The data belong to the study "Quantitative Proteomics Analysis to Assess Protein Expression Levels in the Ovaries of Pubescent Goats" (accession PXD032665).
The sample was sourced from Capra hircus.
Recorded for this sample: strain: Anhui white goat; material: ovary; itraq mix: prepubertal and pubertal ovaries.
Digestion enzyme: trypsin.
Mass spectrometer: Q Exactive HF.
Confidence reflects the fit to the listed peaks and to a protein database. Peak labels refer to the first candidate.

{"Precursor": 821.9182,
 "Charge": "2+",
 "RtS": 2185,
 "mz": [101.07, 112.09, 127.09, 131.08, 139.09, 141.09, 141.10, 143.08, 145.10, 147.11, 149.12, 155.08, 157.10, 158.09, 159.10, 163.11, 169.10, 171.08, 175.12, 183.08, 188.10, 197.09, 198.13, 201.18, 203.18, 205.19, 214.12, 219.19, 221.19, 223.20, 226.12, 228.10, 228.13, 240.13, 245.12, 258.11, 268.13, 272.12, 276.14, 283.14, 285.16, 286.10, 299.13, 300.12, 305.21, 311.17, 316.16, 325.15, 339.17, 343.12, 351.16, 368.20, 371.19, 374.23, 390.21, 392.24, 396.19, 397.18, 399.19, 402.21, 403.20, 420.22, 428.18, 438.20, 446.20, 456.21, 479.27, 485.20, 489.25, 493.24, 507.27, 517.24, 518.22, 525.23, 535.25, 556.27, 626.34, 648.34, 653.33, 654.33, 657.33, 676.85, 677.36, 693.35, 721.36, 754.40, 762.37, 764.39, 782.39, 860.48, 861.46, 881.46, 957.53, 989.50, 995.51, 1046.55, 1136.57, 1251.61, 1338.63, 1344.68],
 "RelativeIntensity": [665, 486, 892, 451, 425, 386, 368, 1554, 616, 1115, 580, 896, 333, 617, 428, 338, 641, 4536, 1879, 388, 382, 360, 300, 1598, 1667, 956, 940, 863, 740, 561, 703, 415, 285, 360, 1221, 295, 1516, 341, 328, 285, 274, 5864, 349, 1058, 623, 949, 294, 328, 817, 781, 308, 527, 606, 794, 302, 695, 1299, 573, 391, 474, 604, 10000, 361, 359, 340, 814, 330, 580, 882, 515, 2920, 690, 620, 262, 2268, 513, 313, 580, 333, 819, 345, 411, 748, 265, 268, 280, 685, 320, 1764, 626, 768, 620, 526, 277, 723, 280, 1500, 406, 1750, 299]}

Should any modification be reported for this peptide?
Yes, the peptide bears an iTRAQ 8-plex tag on the N-terminus and deamidation on N8.

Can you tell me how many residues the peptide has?
Peptide length = 12 residues.

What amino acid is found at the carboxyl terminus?
R, arginine.

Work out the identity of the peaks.
y1 = 175.12, y4 = 420.22, y5 = 535.25, y6 = 648.34, y7 = 762.37, y9 = 989.50, y10 = 1136.57, y11 = 1251.61, b1 = 392.24, b2 = 507.27, b3 = 654.33, b4 = 782.39, b5 = 881.46, b6 = 995.51, y1-NH3 = 158.09, y2-NH3 = 245.12, y3-NH3 = 316.16, y4-H2O = 402.21, y4-NH3 = 403.20, y5-H2O = 517.24, y5-NH3 = 518.22, b4-H2O = 764.39, a3 = 626.34, int(FQVN) = 489.25, Imm-Q = 101.07, Imm-R-NH3 = 112.09

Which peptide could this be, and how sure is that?
[iTRAQ8plex]-SDFQVNLN[Deamidated]SASR
Probability: 99%